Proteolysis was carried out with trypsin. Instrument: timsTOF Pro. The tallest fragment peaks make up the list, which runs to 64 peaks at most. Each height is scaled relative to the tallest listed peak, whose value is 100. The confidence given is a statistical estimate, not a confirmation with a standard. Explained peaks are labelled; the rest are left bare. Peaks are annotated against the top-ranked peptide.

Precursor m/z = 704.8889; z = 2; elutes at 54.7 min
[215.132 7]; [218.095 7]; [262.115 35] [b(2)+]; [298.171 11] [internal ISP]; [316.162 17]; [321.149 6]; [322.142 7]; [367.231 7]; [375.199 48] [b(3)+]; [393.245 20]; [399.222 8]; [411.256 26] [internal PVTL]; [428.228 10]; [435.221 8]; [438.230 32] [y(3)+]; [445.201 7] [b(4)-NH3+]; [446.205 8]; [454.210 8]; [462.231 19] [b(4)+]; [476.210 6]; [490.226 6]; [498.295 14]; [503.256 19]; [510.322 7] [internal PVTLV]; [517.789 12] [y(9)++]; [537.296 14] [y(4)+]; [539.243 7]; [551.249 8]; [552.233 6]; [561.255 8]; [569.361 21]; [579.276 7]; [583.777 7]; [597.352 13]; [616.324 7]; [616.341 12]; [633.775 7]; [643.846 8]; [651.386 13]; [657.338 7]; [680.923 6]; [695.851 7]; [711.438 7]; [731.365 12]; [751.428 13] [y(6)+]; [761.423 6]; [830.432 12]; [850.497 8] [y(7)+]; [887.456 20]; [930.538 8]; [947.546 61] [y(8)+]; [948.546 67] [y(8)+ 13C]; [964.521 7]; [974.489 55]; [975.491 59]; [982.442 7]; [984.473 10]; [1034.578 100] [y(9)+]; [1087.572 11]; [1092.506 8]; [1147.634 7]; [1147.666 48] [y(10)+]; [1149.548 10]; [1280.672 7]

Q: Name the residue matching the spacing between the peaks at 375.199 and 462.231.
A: The residue matching the gap of 87.032 is serine (S), residue mass 87.032.

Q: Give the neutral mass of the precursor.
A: Subtract 1.00728 from the m/z and multiply the result by 2: 1407.763 Da.

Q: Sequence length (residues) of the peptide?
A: Peptide length = 12 residues.

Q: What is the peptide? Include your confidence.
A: NFISPVTLVYQK (0.99)
Probable co-eluting peptide: SSFLSGVDLGPMAK [z=2] - b(4)+ 435.22, y(5)+ 503.26, b(6)+ 579.28, y(6)+ 616.34, y(7)+ 731.37, y(8)+ 830.43, y(9)+ 887.46, y(10)+ 974.49, y(11)+ 1087.57